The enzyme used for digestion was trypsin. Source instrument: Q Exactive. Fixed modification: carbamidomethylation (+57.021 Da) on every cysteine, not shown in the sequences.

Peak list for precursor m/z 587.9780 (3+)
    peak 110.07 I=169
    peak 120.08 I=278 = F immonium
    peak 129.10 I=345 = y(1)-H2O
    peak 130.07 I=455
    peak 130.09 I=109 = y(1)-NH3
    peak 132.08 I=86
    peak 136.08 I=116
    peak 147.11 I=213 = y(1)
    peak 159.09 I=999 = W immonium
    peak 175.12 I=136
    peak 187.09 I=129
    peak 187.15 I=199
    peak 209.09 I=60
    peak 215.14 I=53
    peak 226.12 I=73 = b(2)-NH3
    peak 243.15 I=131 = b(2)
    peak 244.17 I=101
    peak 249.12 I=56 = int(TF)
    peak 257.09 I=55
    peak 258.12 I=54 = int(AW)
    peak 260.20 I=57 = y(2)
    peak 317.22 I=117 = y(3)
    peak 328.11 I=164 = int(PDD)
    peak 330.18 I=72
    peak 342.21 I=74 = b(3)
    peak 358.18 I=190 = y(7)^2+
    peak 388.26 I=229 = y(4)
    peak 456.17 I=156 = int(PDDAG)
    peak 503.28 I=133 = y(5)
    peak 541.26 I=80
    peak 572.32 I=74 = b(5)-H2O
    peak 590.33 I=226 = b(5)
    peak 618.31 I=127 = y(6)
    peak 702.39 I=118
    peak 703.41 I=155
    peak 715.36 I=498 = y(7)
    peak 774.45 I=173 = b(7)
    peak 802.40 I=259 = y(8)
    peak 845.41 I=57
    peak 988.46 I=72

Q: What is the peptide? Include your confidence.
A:
1. NKVTFIAWSPDDAGIK, probability 0.99

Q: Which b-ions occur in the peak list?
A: b2, b3, b5 and b7.

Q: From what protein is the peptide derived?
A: Cofilin (NCU01587, V5IPJ8), residues 93 to 108.

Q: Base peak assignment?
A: The ion observed at m/z 159.09 is W immonium. It represents the immonium ion of tryptophan.

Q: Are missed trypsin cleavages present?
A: 1 altogether: after K2.